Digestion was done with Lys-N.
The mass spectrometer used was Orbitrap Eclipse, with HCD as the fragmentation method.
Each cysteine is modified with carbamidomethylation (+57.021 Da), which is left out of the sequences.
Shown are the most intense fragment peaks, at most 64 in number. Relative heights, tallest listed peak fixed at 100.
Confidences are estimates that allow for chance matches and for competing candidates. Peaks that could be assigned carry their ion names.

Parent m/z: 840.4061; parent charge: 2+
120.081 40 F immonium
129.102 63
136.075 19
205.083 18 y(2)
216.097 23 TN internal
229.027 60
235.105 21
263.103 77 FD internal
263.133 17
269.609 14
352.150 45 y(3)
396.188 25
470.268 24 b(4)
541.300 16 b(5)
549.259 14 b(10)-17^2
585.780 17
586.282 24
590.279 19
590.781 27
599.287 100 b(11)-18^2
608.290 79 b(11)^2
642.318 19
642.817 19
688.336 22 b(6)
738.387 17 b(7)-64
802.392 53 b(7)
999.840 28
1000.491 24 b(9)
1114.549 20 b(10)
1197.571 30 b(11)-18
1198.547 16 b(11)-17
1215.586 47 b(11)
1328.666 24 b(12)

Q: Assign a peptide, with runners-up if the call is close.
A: KNQVAM(ox)NPTNTIFDA (99%)

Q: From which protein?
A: Heat shock-related 70 kDa protein 2 (HSPA2, P54652), residues 57 to 71.